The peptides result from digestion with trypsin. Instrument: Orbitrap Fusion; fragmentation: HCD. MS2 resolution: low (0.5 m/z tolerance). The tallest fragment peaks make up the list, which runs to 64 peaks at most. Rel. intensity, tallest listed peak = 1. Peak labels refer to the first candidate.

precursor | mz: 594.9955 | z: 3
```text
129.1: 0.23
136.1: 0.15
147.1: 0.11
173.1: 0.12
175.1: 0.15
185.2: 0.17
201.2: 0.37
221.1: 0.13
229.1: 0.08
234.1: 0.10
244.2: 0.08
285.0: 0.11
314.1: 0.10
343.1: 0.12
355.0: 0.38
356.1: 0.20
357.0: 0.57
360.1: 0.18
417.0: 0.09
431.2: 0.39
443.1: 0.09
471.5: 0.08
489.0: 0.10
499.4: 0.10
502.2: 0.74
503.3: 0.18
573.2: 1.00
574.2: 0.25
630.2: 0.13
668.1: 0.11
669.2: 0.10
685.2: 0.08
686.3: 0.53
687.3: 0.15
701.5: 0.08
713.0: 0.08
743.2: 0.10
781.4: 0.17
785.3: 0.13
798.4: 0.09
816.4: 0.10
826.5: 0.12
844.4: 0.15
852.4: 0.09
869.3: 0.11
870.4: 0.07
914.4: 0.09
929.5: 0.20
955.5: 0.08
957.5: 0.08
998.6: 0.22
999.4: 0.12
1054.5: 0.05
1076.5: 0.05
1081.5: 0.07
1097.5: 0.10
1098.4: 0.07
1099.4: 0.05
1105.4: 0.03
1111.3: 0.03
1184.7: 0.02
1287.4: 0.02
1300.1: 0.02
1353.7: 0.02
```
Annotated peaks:
175.1	y1 +R
360.1	y3 +NA
431.2	y4 +A
502.2	y5 +A
573.2	y6 +A
686.3	y7 +L
785.3	y8 +V
914.4	y9 +E
201.2	b2 +AE
314.1	b3 +L
443.1	b4 +E
685.2	b6 +AK[+43.0058]
798.4	b7 +L
869.3	b8 +A
998.6	b9 +E
1097.5	b10 +V
229.1	y2-NH3
1081.5	y11-NH3
781.4	b7-NH3
173.1	a2
343.1	b6++ or y3-NH3
503.3	y5 M+1
574.2	y6 M+1
687.3	y7 M+1
870.4	b8 M+1
999.4	b9 M+1
Rank 1: AELEAK[+43.0058]LAEVLAAANAR
Reliability: very likely
Modifications: carbamylation on K6
Monoisotopic mass: 1781.9636 Da
Neutral mass: 1781.965 Da
Residues whose order the peaks leave open: A1-E2, A5-K6, N15-A16